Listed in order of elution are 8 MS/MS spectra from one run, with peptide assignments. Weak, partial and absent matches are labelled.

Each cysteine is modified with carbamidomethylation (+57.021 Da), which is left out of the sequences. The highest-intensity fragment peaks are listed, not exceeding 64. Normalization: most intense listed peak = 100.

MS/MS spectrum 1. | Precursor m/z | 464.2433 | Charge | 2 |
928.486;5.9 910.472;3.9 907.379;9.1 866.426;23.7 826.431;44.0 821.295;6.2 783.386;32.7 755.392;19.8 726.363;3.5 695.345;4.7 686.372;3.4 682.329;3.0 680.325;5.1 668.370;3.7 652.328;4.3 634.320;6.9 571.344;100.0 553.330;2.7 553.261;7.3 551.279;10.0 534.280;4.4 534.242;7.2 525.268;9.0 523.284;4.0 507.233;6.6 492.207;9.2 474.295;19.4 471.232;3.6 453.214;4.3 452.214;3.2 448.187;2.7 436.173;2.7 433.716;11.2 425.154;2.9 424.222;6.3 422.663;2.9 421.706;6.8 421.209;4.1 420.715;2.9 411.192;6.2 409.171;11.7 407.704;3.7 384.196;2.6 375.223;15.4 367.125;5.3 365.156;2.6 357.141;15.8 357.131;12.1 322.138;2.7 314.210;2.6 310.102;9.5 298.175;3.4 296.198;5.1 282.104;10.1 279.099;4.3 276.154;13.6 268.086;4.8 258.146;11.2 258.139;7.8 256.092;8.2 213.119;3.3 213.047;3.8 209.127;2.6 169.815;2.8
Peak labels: y2 276.154; y3 375.223; y4 474.295; y5 571.344; y6 686.372; y7 755.392; y8 826.431; b4 357.141; b6 553.261; b7 652.328; y2-H2O 258.146; y5-H2O 553.330; b7-H2O 634.320; a6 525.268; AS(-h2o)D internal 256.092; PVV internal 296.198
Sequence: TAS(-h2o)DPVVEK
Probability correct: 80%
Competing matches: TASD(-h2o)PVVEK, probability 10%
The site of the modification is ambiguous.

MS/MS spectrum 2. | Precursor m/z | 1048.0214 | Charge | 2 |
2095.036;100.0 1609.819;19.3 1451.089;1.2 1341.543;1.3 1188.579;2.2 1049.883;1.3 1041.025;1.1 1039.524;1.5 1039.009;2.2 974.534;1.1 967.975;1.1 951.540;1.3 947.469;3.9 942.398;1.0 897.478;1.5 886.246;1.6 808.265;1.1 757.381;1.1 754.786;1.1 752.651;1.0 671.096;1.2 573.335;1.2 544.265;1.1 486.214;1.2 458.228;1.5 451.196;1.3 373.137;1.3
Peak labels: y5 573.335; y9 947.469; y15 1609.819; y17^2 897.478; b4 373.137; b5 486.214; a5 458.228; p-H2O^2 1039.009; p-NH3^2 1039.524; p 2095.036; PHTD internal 451.196
Sequence: ADDAIPHTDVLN(deam)STAQGQLK
Probability correct: 55%
Competing matches: something else, probability 45%

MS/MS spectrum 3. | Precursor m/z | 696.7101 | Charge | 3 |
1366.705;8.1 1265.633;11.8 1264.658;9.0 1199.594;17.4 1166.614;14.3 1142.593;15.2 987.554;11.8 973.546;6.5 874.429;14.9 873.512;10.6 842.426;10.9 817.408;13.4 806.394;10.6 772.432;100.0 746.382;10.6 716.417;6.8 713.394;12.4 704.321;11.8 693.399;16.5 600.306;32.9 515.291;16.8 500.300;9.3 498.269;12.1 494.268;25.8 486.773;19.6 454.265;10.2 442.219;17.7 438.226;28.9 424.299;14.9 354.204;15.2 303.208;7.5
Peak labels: y2 303.208; y4 515.291; y7 772.432; y9^2 486.773; b6 704.321; b7 817.408; b8 874.429; b9^2 494.268; y4-NH3 498.269; b11-H2O 1199.594; b11-H2O^2 600.306
Sequence: RPYTQ(deam)GLGLETVGVTPDKR
Probability correct: 80%
Competing matches: something else, probability 20%

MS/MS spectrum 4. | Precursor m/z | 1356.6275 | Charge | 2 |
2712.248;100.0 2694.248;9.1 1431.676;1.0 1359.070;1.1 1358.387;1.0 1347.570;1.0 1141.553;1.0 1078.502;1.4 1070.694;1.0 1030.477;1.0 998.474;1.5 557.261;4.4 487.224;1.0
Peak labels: y9 998.474; y22^2 1078.502; b5 557.261; b10 1030.477; p 2712.248
Sequence: VDVN(deam)QGTTDVDSPTAAAAGGTMNYVTR
Probability correct: 35%
Competing matches: VDVNQ(deam)GTTDVDSPTAAAAGGTMNYVTR, probability 20%; something else, probability 45%
The site of the modification is ambiguous.

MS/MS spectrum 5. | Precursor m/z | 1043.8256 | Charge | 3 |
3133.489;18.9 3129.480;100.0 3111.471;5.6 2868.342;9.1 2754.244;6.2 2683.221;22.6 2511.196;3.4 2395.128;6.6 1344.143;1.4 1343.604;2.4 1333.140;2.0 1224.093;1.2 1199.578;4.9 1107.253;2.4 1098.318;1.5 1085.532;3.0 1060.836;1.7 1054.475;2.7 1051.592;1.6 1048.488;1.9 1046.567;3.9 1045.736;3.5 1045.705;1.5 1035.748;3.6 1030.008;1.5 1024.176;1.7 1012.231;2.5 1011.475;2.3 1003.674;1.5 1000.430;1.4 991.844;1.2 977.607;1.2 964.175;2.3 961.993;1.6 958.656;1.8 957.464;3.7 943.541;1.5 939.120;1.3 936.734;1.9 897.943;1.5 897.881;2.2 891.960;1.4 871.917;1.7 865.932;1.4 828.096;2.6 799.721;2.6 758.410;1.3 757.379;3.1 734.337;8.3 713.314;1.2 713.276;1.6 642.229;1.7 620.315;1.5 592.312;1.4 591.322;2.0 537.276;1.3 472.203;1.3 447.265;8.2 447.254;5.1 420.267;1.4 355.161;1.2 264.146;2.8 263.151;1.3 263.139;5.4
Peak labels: y7 757.379; y17^2 871.917; y22^2 1085.532; y25 2511.196; y27 2683.221; y28 2754.244; b2 263.139; b4 447.265; b7 734.337; y5-H2O^2 264.146; y21-NH3^2 1048.488; b10-NH3 1000.430; p 3129.480; PEGA internal 355.161
Sequence: VYLAN(deam)GDPEGAAEVVAM(ox)APADAKDPDLDAAR
Probability correct: 85%
Competing matches: something else, probability 15%

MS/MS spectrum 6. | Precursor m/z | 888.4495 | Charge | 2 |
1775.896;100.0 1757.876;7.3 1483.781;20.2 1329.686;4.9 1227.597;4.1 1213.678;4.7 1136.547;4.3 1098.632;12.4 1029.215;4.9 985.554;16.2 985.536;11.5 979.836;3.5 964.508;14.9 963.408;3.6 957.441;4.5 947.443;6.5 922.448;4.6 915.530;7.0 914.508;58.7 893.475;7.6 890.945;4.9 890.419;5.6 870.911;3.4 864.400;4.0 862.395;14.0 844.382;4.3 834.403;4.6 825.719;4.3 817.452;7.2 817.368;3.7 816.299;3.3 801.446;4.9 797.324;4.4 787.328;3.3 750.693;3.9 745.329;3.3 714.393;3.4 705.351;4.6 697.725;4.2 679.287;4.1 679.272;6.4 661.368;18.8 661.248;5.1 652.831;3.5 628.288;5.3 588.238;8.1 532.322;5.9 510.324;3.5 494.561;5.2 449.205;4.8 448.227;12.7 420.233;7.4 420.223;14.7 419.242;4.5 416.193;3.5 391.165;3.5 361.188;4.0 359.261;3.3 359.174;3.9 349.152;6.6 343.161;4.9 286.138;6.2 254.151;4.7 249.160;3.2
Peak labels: y3 419.242; y4 532.322; y5 661.368; y7 817.452; y8 914.508; y9 985.554; y10 1098.632; y11 1213.678; y14 1483.781; b4 449.205; b8 862.395; b6-NH3 661.248; b8-H2O 844.382; a8 834.403; p 1775.896; PGV internal 254.151; Q(deam)GV internal 286.138; NDL internal 343.161
Sequence: YQ(deam)GVNDLAPGVEIFPR
Probability correct: 85%
Competing matches: YQGVN(deam)DLAPGVEIFPR, probability 10%
The site of the modification is ambiguous.

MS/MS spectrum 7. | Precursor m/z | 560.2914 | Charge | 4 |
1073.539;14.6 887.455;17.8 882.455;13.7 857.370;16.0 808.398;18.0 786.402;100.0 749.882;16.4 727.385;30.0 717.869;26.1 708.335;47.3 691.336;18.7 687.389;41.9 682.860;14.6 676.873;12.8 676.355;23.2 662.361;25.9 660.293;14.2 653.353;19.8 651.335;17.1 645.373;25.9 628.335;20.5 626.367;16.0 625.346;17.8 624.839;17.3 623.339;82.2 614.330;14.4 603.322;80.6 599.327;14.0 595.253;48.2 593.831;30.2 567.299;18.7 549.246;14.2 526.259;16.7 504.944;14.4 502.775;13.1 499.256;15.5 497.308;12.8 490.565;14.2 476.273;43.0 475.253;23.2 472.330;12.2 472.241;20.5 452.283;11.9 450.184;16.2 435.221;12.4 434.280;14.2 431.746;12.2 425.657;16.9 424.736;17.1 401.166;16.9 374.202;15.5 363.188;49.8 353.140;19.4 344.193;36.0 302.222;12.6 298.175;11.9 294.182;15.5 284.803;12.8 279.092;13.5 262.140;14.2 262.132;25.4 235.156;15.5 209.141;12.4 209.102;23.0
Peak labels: y2 262.140; y3 363.188; y4 476.273; y5 623.339; y6 786.402; y7 887.455; b2 209.102; b6 595.253; b7 708.335; b13^2 676.355; b15^2 808.398; y7-H2O^2 435.221; y9-H2O 1073.539; b14-H2O^2 717.869; GN(deam)DI internal 401.166; N(deam)DIK internal 472.241
Sequence: AHVGN(deam)DIKPTLGFTYFLTDK
Probability correct: 85%
Competing matches: something else, probability 15%

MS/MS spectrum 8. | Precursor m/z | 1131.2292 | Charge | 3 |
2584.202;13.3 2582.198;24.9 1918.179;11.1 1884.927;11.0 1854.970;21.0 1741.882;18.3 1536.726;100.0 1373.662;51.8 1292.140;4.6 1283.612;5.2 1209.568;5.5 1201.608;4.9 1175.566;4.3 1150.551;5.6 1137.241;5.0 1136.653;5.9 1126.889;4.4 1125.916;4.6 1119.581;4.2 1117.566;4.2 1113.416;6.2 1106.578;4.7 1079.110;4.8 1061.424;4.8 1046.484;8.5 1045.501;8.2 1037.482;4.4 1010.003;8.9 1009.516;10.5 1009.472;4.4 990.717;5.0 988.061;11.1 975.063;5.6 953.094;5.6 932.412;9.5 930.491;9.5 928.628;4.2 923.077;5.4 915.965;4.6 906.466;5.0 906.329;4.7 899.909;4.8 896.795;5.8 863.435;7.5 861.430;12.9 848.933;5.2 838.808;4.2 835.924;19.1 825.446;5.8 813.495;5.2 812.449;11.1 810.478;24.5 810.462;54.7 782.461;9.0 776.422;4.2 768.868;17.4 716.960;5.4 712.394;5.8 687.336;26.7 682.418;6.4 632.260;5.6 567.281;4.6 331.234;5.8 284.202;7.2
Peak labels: y3 331.234; y8 906.466; y12 1373.662; y12^2 687.336; y13 1536.726; y13^2 768.868; b3 284.202; b8 810.478; b17 1741.882; b18 1854.970
Sequence: VALLQDGIPLNDSGNYAIYPNQQMDSELIAK isolated at M+1
Probability correct: 45%
Competing matches: something else, probability 55%

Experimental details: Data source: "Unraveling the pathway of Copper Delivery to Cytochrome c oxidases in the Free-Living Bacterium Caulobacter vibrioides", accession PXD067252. organism=Caulobacter vibrioides NA1000. The study examines how Caulobacter vibrioides delivers copper to its aa3-type and cbb3-type cytochrome c oxidases, including the roles of the FixI ATPase, the PccA chaperone, CtaG and the outer membrane receptor TccA. Label-free proteomics compared whole-cell proteomes of wild type and Cu-trafficking or oxidase mutants, and of cells grown aerobically or microaerobically in PYE medium. The sample: strain: NA1000; material: whole cells. enzyme=trypsin. Recorded on timsTOF Pro.